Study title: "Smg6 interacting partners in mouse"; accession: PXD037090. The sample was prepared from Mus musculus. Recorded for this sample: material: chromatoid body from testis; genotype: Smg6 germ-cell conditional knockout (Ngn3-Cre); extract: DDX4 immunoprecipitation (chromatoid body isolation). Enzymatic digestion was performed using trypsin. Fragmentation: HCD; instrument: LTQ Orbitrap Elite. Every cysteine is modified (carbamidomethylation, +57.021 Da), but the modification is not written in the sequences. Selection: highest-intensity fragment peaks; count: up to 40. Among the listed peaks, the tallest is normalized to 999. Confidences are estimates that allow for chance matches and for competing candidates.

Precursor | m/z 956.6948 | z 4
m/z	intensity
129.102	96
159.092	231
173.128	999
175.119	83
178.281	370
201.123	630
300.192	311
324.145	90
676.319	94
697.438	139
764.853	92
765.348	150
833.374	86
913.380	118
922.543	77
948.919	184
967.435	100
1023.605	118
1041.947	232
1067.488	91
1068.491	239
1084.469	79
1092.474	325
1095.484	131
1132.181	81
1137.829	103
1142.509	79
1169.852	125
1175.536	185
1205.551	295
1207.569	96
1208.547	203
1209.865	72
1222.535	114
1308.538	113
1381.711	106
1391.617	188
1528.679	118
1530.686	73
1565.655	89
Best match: SLVLQRPQTWGDCVTWACHHWHTQYCNNIR
Chance of being right: 99%
Mods: only the fixed ones
Elemental formula: C167H243N53O46S3
Theoretical neutral mass: 3822.7467 Da
Order not fixed by the main ion series: S1-L2, Q5-R6, P7-Q8, W10-D12, C13-V14, Q24-Y25, C26-I29
Labelled peaks: 159.092 -> imm W | 173.128 -> a2 | 175.119 -> y1 | 201.123 -> b2 | 300.192 -> b3 | 324.145 -> int(HW) | 676.319 -> y5 | 697.438 -> b6 | 764.853 -> y11^2 | 765.348 -> y11^2 M+1 | 833.374 -> y12^2 | 913.380 -> y13^2 | 922.543 -> b8 | 948.919 -> y14^2 | 967.435 -> y7 | 1023.605 -> b9 | 1041.947 -> y15^2 | 1068.491 -> y8 | 1092.474 -> y16^2 | 1137.829 -> y26^3 | 1175.536 -> y27^3 | 1205.551 -> y9 | 1208.547 -> y28^3 | 1381.711 -> b12 | 1391.617 -> y10 | 1528.679 -> y11